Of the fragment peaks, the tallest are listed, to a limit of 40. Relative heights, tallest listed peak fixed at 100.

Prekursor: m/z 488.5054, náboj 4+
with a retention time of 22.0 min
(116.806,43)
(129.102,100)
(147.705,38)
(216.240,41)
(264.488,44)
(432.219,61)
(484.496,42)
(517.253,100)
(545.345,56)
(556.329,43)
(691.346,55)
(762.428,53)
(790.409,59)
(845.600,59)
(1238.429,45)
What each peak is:
- y3, 432.219
- y8 2+, 517.253
- b5, 691.346
- b6, 790.409
Ranked matches:
* RLEEYVKPDFNKEQR: fairly high
Modifications: none | Chemical formula: C86H135N25O27 | Calculated monoisotopic mass: 1949.9959 Da | Precursor mass error: -1.8 ppm | Matched intensity: 33% | Bond coverage: 4 of 14 | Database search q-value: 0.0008 | Protein: Trimethylamine methyltransferase (CPZ25_006305, A0A4P9C6L3) | Position in protein: 442-456 | Taxon: Eubacterium maltosivorans | Measured neutral mass: 1949.992 Da | Order not fixed by the main ion series: R1-Y5, P8-K12, E13-R15

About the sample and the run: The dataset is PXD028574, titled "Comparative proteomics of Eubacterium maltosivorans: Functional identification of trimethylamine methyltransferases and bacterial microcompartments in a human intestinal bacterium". Source organism: Eubacterium maltosivorans. Proteolytic enzyme: trypsin. Acquisition details: instrument Orbitrap Exploris 480, fragmentation HCD.